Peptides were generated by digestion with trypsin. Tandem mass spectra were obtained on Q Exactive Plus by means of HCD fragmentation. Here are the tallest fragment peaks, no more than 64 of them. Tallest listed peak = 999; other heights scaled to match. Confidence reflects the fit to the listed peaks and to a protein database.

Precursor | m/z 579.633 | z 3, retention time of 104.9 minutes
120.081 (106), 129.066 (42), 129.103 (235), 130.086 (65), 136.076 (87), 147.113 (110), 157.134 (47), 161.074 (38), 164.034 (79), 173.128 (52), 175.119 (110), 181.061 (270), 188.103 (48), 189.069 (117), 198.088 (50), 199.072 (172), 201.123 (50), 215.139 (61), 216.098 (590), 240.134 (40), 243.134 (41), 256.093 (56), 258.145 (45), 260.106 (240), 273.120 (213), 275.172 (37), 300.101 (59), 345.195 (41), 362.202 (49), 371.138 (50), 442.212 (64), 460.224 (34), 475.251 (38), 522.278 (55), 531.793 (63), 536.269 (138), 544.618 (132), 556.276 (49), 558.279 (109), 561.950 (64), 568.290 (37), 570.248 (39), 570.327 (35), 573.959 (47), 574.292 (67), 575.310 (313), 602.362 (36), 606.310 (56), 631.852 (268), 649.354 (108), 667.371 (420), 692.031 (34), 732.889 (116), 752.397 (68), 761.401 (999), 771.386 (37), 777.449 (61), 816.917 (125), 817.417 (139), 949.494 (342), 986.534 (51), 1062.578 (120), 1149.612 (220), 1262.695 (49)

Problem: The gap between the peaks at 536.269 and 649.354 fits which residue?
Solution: For a gap of 113.085, the match is leucine or isoleucine (L/I), with residue mass 113.084.

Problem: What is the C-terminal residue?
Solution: Lysine (K)

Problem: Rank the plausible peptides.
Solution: SQGMALSLGDKISSSQK [99%]

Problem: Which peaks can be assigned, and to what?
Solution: y(15)++ = 761.401 | b(2)+ = 216.098 | y(13)++ = 667.371 | y(9)+ = 949.494 | y(11)++ = 575.310 | y(12)++ = 631.852 | int GMA = 260.106 | y(1)-H2O+ = 129.103 | y(11)+ = 1149.612 | b(3)+ = 273.120 | b(2)-NH3+ = 199.072 | y(16)-NH3++ isotope = 817.417 | y(5)+ = 536.269 | y(16)-NH3++ = 816.917 | y(10)+ = 1062.578 | int GM = 189.069 | y(14)++ = 732.889 | y(1)+ = 147.113 | y(6)+ = 649.354 | y(15)-H2O++ = 752.397 | precursor-NH3+++ isotope = 574.292 | y(1)-NH3+ = 130.086 | y(10)++ = 531.793 | y(7)+ = 777.449 | b(3)-NH3+ = 256.093 | int LS-CO = 173.128 | b(2)-H2O+ = 198.088 | int LS = 201.123 | y(12)+ = 1262.695 | y(3)+ = 362.202 | a(2)+ = 188.103 | precursor-NH3+++ = 573.959 | y(2)-NH3+ = 258.145 | y(9)++ = 475.251 | int GM-CO = 161.074 | y(2)+ = 275.172

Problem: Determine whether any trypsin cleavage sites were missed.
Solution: Uncut after K11; total 1.

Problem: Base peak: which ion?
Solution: m/z 761.401, ion y(15)++, the last 15 residues (GMALSLGDKISSSQK), charge 2+.

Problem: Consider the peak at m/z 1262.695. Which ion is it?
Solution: The peak at m/z 1262.695 is y(12)+: the last 12 residues (LSLGDKISSSQK), charge 1+.

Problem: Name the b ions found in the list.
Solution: b2 and b3.